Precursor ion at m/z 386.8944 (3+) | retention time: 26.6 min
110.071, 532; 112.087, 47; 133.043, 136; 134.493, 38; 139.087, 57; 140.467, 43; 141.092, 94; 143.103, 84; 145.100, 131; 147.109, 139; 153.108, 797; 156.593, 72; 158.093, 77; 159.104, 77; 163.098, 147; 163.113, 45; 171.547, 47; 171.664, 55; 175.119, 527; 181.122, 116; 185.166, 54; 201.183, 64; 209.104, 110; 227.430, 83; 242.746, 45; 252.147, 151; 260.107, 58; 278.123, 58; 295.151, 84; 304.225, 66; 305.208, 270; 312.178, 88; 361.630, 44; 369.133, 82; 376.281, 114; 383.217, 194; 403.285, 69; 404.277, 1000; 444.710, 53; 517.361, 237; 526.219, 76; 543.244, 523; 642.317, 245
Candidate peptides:
1. [+304.2054]-VLVC[+57.0215]AHR	firm, 99%
Chemical formula: C43[13C]7H87N16[15N]O12S; Theoretical neutral mass: 1157.6646 Da; Taxon: Capra hircus; Residues the ladder does not order: none
Fragment ions: 175.119 = y1, 312.178 = y2, 156.593 = y2++, 383.217 = y3, 543.244 = y4, 642.317 = y5, 404.277 = b1, 517.361 = b2, 158.093 = y1-NH3, 295.151 = y2-NH3, 526.219 = y4-NH3, 376.281 = a1, 209.104 = internal-AH, 260.107 = internal-VC[+57.0215], 369.133 = internal-C[+57.0215]AH, 110.071 = H immonium, 112.087 = R-NH3 immonium, 133.043 = C(cam) immonium

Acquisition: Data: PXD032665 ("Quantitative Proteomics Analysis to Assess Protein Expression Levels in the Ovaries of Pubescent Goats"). The sample was sourced from Capra hircus. The sample was digested using trypsin. MS/MS acquired on Q Exactive HF.